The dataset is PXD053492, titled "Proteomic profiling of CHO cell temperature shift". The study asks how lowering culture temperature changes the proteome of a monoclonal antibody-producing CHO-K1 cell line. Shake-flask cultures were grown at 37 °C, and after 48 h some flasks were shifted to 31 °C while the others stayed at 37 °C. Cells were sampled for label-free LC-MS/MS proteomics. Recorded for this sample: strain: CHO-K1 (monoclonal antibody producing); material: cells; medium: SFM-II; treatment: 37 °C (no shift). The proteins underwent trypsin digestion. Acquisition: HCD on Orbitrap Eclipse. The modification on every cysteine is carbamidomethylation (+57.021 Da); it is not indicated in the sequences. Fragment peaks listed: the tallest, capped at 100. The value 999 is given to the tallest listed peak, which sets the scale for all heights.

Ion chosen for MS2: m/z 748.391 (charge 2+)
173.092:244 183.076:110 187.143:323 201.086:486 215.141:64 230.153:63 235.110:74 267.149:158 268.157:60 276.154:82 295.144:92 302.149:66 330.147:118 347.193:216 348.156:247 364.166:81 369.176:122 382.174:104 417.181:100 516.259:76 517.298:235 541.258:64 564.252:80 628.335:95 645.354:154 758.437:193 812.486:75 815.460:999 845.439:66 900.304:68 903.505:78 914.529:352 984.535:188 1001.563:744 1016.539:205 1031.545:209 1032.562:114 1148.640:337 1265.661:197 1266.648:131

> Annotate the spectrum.
- 276.154: y2
- 347.193: y3
- 517.298: y5
- 645.354: y6
- 758.437: y7
- 815.460: y8
- 914.529: y9
- 1001.563: y10
- 1148.640: y11
- 201.086: b2
- 348.156: b3
- 628.335: y6-NH3
- 984.535: y10-NH3
- 183.076: b2-H2O
- 330.147: b3-H2O
- 564.252: b5-H2O
- 173.092: a2
- 235.110: int(FS)
- 267.149: int(FF-CO)
- 295.144: int(FF)
- 364.166: int(FFS-H2O)
- 382.174: int(FFS)

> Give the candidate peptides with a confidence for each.
EAFFSVGLQGIAEK
Probability: 99%

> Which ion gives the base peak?
m/z 815.460: y8, the last 8 residues (GLQGIAEK), charge 1+.